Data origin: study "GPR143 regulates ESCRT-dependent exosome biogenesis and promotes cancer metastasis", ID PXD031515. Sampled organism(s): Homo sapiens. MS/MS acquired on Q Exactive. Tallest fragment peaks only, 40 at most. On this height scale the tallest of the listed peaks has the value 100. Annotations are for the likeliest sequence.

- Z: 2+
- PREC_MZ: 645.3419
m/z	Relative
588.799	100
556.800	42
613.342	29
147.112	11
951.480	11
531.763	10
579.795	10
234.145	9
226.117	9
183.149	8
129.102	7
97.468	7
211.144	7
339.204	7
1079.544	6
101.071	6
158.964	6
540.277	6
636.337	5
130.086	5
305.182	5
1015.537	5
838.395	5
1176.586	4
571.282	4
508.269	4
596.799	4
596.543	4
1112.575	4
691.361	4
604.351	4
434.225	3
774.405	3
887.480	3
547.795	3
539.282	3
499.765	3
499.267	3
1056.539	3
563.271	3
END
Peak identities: immonium Q at 101.071; y1-H2O+ at 129.102; y1-NH3+ at 130.086; y1+ at 147.112; a2+ at 183.149; b2+ at 211.144; int. PQ at 226.117; y2+ at 234.145; y3+ at 305.182; b3+ at 339.204; y4+ at 434.225; y9-CH4SO++ at 508.269; y9-NH3++ at 531.763; y9++ at 540.277; y10-CH4SO++ at 556.800; y5+ at 563.271; y10-H2O++ at 579.795; y10++ at 588.799; precursor-CH4SO++ at 613.342; precursor-H2O++ at 636.337; y6+ at 691.361; y7-CH4SO+ at 774.405; y7+ at 838.395; y8-CH4SO+ at 887.480; y8+ at 951.480; y9-CH4SO+ at 1015.537; b9+ at 1056.539; y9+ at 1079.544; y10+ at 1176.586
Candidate: IPQLM[+15.9949]KEEASK
Certainty: 99%
Chemical formula: C55H96N14O19S | Calculated monoisotopic mass: 1288.6697 Da | Matched intensity: 88% | Protein match: E3 ubiquitin-protein ligase listerin (LTN1, O94822) | Organism: Homo sapiens | Neutral mass: 1288.669 Da | Stretches of unproven order: none